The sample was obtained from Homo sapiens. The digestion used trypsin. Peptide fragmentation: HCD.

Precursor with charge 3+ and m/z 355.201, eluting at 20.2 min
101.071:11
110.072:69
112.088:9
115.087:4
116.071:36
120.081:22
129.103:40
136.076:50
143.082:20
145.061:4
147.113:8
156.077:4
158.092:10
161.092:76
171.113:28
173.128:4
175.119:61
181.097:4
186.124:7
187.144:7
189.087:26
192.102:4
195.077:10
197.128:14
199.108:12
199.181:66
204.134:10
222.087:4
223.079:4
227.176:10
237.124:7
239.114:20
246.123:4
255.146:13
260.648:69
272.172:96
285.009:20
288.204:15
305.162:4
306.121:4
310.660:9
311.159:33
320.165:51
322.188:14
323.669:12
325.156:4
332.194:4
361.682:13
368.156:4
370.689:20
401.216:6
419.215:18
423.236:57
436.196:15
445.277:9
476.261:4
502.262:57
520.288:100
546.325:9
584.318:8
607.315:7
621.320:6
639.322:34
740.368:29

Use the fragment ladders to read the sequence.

The neutral mass of the precursor (m/z 355.201, 3+) is 1062.581 Da.

Take water plus a proton (19.018) as the start and read the y series from the C-terminus:
y1 175.119: +156.101 = R
y2 272.172: +97.053 = P
y3 401.216: +129.044 = E
y4 502.262: +101.046 = T
y5 639.322: +137.060 = H
y6 740.368: +101.046 = T
From the end of the y ladder to the whole peptide (MH+): 323.22 = a gap that this step does not resolve

These steps get as far as [323.22 Da]THTEPR, leaving the gaps open.

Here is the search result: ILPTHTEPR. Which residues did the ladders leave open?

- ILP: calculated 323.221, observed 323.22
The whole peptide comes to 1062.582 Da, against 1062.581 measured.

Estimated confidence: 99%
Assigned peaks:
y1: 175.119
y2: 272.172
y3: 401.216
y4: 502.262
y5: 639.322
y5++: 320.165
y6: 740.368
y6++: 370.689
y7++: 419.215
b2: 227.176
b6++: 332.194
y1-NH3: 158.092
y2-NH3: 255.146
y5-H2O++: 311.159
y6-H2O++: 361.682
a2: 199.181
int. PT-CO: 171.113
int. PT-H2O: 181.097
int. PT: 199.108
int. TH: 239.114
int. HTE: 368.156
H immonium: 110.072
R-NH3 immonium: 112.088